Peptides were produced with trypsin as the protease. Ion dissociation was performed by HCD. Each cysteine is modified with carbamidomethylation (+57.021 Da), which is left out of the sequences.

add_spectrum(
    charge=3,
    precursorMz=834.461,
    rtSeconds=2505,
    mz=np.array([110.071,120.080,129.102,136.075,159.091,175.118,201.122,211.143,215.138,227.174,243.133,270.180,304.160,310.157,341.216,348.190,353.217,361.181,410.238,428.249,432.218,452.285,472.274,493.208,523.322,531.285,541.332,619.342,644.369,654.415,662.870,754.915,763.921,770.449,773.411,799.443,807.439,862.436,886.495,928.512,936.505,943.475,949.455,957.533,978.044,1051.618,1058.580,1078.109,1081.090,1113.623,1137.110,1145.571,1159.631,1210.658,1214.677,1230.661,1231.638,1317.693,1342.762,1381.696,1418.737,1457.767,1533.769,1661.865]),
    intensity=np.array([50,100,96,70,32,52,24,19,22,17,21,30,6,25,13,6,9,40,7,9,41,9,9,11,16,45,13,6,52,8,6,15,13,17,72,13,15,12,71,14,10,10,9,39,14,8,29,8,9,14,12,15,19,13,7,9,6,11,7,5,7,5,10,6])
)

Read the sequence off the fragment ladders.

The precursor m/z of 834.461 at charge 3+ translates to a neutral mass of 2500.361 Da.

y ladder, starting at 19.018 for water plus a proton, read from the C-terminus:
y1 175.118: +156.100 = R
y2 304.160: +129.042 = E
y3 361.181: +57.021 = G
y4 432.218: +71.037 = A
y5 531.285: +99.067 = V
y6 644.369: +113.084 = L/I
y7 773.411: +129.042 = E
y8 886.495: +113.084 = L/I
y9 957.533: +71.038 = A
y10 1058.580: +101.047 = T
y11 1159.631: +101.051 = T
y12 1230.661: +71.030 = A
y13 1317.693: +87.032 = S
y14 1418.737: +101.044 = T
y15 1533.769: +115.032 = D
y16 1661.865: +128.096 = K
Delta (MH+ - last y): 839.50 = unidentified residues

Stepping through the b ions from the N-terminus, beginning from a proton (1.007):
b ion 270.180: +269.173 = maybe L/I + R; order not shown
b ion 341.216: +71.036 = A
b ion 428.249: +87.033 = S
b ion 541.332: +113.083 = L/I
b ion 654.415: +113.083 = L/I
b ion 1342.762: +688.347 = unidentified residues

From b 654.415, y 1661.865 and the neutral mass: 186.10 = maybe W, or S + V; order not shown

Combined: (269.173 Da)ASLL(186.10 Da)KDTSATTALELVAGER. These steps give only the mass of each gap. L is written for L/I.

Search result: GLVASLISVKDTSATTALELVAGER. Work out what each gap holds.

269.173 = GLV (calculated 269.174)
186.10 = SV (calculated 186.100)
Total: 2500.375 Da calculated, 2500.361 Da from the precursor.

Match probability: 0.99
Fragment matches: 175.118 y1; 201.122 SL internal; 215.138 LE-CO internal; 227.174 LI internal; 243.133 LE internal; 270.180 b3; 304.160 y2; 341.216 b4; 361.181 y3; 410.238 b5-H2O; 428.249 b5; 432.218 y4; 523.322 b6-H2O; 531.285 y5; 541.332 b6; 644.369 y6; 654.415 b7; 662.870 b14-H2O^2; 763.921 b16-H2O^2; 773.411 y7; 799.443 b17-H2O^2; 886.495 y8; 957.533 y9; 1058.580 y10; 1081.090 y21^2; 1159.631 y11; 1230.661 y12; 1317.693 y13; 1342.762 b14; 1418.737 y14; 1533.769 y15; 1661.865 y16